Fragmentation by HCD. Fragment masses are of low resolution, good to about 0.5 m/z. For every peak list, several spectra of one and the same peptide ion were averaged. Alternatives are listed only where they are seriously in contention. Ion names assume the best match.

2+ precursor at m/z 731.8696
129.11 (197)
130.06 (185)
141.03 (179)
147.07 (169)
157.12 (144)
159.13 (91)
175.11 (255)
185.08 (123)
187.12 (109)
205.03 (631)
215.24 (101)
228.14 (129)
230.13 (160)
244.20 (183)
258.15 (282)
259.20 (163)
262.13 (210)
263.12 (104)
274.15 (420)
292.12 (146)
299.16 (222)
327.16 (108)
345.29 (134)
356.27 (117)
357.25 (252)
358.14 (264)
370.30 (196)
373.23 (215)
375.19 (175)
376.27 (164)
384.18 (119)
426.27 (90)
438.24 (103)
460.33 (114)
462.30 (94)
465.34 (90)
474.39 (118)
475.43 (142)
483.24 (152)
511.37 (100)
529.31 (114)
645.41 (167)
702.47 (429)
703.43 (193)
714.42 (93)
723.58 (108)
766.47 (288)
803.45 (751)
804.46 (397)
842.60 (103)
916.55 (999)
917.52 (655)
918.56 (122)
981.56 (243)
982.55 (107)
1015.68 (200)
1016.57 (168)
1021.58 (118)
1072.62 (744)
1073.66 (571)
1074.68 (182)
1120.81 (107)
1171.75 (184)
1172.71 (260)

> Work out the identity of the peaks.
y1 = 175.11, y2 = 274.15, y4 = 460.33, y6 = 645.41, y7 = 702.47, y8 = 803.45, y9 = 916.55, y10 = 1015.68, y11 = 1072.62, y12 = 1171.75, b2 = 205.03, b3 = 292.12, y1-H2O = 157.12, b2-H2O = 187.12, b4-H2O = 373.23, b6-H2O = 529.31, y7 isotope = 703.43, y8 isotope = 804.46, y9 isotope = 917.52, y11 isotope = 1073.66

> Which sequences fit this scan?
M(+15.99)GSVGVLTGGQGEVR
Confidence: 0.99

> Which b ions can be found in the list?
b2 and b3.

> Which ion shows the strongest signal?
The ion y9 accounts for m/z 916.55: the last 9 residues (LTGGQGEVR), charge 1+.

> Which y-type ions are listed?
y1, y2, y4, y6, y7, y8, y9, y10, y11 and y12.